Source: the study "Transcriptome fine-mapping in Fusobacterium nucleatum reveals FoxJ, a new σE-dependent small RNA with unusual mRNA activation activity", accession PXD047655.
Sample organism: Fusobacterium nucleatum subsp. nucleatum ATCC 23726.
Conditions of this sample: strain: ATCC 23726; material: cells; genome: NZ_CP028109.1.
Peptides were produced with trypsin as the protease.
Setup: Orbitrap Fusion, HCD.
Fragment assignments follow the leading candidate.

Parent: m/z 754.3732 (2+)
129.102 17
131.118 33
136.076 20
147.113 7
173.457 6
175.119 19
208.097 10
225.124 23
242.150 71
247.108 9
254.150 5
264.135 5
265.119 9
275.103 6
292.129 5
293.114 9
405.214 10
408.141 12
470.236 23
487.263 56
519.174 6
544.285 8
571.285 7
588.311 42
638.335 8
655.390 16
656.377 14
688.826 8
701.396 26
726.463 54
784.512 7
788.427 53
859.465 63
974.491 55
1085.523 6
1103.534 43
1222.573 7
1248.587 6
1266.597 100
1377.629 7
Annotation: immonium Y = 136.076, y1 = 175.119, b2-NH3 = 225.124, b2 = 242.150, int. QY-CO = 264.135, int. YE-CO = 265.119, int. YE-H2O = 275.103, int. QY = 292.129, int. YE = 293.114, b3 = 405.214, int. YED = 408.141, y4-NH3 = 470.236, y4 = 487.263, y5-NH3 = 571.285, y5 = 588.311, y12-H2O²⁺ = 688.826, y6 = 701.396, y7 = 788.427, y8 = 859.465, y9 = 974.491, y10-H2O = 1085.523, y10 = 1103.534, y11-H2O = 1248.587, y11 = 1266.597, y12-NH3 = 1377.629
Top hit: IQYEDASITPNTR
Certainty: 0.99
Formula: C64H102N18O24
Precursor error: +0.3 ppm
Intensity explained: 77%
Cleavages seen: 9 of 12
Protein's organism: Fusobacterium nucleatum